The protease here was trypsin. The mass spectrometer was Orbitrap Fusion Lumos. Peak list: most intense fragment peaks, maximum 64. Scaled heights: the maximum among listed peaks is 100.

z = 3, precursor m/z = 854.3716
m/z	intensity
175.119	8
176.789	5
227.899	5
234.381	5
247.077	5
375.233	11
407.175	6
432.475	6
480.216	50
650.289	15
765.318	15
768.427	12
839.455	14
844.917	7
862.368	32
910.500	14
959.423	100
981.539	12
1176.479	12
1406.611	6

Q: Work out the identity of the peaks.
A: 175.12 y1 +R; 375.23 y3 +SL; 650.29 y5 +C[Carbamidomethyl]D; 765.32 y6 +D; 862.37 y7 +P; 959.42 y8 +P; 480.22 y8^2; 1176.48 y10 +GC[Carbamidomethyl]; 768.43 b7; 839.46 b8 +A; 910.50 b9 +A; 981.54 b10 +A

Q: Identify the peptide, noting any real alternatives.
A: KLSPENVAAAC[Carbamidomethyl]EDGC[Carbamidomethyl]PPDC[Carbamidomethyl]DSLR
Probability: 0.99

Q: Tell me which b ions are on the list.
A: b7, b8, b9 and b10.